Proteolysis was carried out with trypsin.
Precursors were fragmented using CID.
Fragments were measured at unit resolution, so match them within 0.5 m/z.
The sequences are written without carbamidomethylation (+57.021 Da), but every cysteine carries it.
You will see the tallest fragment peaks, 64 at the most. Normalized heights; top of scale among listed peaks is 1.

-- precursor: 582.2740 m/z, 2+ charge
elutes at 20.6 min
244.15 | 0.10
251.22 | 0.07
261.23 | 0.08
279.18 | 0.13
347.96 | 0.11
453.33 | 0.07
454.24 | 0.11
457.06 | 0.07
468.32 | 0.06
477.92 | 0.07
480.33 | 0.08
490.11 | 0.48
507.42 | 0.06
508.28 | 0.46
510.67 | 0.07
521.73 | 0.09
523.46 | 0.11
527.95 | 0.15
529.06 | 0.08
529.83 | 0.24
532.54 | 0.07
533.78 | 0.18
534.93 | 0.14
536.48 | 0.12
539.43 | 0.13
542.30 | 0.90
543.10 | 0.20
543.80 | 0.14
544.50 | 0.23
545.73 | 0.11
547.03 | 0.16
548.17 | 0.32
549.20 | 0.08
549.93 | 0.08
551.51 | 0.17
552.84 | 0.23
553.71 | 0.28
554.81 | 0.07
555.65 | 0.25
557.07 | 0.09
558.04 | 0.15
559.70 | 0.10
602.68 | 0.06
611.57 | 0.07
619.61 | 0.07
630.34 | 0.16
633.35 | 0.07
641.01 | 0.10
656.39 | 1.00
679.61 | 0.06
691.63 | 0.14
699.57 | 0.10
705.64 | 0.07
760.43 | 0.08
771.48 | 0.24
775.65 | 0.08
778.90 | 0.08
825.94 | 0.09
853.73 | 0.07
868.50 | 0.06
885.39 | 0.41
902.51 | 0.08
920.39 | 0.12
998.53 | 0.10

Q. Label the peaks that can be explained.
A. 244.15 [y2+], 656.39 [y6+], 771.48 [y7+], 885.39 [y8+], 998.53 [y9+], 279.18 [b2+], 508.28 [b4+], 920.39 [b8+], 542.30 [y5-NH3+], 868.50 [y8-NH3+], 261.23 [b2-H2O+], 902.51 [b8-H2O+], 251.22 [a2+], 480.33 [a4+], 543.10 [y5-NH3+ 13C]

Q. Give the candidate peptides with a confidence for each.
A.
* [Formyl]-HLNDPNSNPK | 85%

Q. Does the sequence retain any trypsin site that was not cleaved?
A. None present.

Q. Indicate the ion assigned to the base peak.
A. The ion y6+ accounts for m/z 656.39: the last 6 residues (PNSNPK), charge 1+.

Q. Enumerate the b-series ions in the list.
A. b2, b4 and b8.

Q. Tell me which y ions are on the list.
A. y2, y6, y7, y8 and y9.